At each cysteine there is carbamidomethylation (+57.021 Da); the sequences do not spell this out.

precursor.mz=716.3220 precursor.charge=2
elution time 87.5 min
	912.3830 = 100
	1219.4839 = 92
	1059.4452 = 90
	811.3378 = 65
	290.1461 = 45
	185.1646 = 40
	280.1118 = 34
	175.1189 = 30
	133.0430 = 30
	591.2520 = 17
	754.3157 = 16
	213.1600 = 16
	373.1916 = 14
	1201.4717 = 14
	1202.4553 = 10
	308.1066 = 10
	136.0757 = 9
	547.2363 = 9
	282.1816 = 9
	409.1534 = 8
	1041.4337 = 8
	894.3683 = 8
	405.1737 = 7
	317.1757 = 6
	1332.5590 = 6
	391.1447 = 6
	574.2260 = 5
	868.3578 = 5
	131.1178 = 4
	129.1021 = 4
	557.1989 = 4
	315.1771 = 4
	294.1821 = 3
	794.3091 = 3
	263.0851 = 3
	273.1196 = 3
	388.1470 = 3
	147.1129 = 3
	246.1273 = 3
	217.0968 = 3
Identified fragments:
175.1189: y1
290.1461: y2
405.1737: y3
591.2520: y4
754.3157: y5
811.3378: y6
912.3830: y7
1059.4452: y8
1219.4839: y9
1332.5590: y10
213.1600: b2
373.1916: b3
273.1196: y2-NH3
388.1470: y3-NH3
574.2260: y4-NH3
794.3091: y6-NH3
894.3683: y7-H2O
1041.4337: y8-H2O
1201.4717: y9-H2O
1202.4553: y9-NH3
185.1646: a2
280.1118: internal CF-CO
308.1066: internal CF
391.1447: internal CFT-H2O
409.1534: internal CFT
133.0430: imm. C(cam)
136.0757: imm. Y
Top candidate: VLCFTGYWDDR
Confidence: 99%
Mods: only the fixed ones
Monoisotopic mass: 1430.6289 Da
Share of listed intensity explained: 92%
Bonds covered: 10 of 10
Residues the ladder does not order: none

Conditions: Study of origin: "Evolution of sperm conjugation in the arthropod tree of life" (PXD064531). Experimental condition: organism: Cuerna striata; material: spermatostyles (pooled from several males); extract: SDS-PAGE gel slice, in-gel tryptic digest; fraction: gel slice 3. Digestion enzyme: trypsin. Instrument of acquisition: Orbitrap Fusion Lumos.